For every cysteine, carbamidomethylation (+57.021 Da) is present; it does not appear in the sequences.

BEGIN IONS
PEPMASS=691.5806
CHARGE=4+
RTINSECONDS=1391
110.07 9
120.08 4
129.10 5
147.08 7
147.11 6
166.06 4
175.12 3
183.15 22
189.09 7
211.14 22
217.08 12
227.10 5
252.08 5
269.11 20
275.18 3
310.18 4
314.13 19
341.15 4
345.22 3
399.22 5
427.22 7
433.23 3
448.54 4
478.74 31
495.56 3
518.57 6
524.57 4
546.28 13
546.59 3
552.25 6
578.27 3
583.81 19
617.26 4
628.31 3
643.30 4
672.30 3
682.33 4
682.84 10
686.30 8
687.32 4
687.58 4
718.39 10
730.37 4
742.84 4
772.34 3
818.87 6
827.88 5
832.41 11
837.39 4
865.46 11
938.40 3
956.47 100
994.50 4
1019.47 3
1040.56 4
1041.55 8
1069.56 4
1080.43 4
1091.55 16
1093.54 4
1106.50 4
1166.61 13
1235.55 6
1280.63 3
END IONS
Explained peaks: 269.11 (b2), 1091.55 (y9), 546.28 (y9(2+)), 865.46 (y7), 832.41 (y22(3+)), 718.39 (y6), 110.07 (imm. H), 686.30 (b12(2+)), 427.22 (y11(3+)), 147.08 (y2-17(2+)), 147.11 (y1), 129.10 (y1-18), 399.22 (internal LSTP), 827.88 (b15-18(2+)), 687.32 (prec-17(4+)), 994.50 (y8), 524.57 (b14(3+)), 310.18 (y2), 742.84 (b13(2+)), 120.08 (imm. F), 772.34 (b7), 495.56 (b13(3+)), 433.23 (y7(2+))
Matches:
#1 MHSSTVEHSHTHLSTPEFGTHLYK: high
Modifications: none; Chemical formula: C121H179N35O38S; Mass error: +2.2 ppm; Intensity explained: 30%; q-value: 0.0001; Observed mass: 2762.293 Da; Order not shown by the fragments: M1-H2, S3-E7, H8-H12, G19-L22
Another precursor seems to contribute: SEPIPESNEGPVK, charge 2, m/z 691.84; its peaks: 217.08 (b2), 314.13 (b3), 730.37 (y7), 956.47 (y9), 1069.56 (y10), 1166.61 (y11)

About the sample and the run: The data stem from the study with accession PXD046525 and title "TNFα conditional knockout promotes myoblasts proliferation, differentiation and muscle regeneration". The sample was taken from Mus musculus. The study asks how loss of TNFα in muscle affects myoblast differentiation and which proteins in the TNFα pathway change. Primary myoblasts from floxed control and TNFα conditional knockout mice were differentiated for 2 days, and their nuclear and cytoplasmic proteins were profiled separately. Recorded for this sample: material: primary myoblasts; genotype: floxed control (Tnf flox); time: 2 days differentiation; extract: nuclear protein fraction. The sample was digested using trypsin. Spectra were acquired by HCD fragmentation; the instrument was Orbitrap Exploris 480.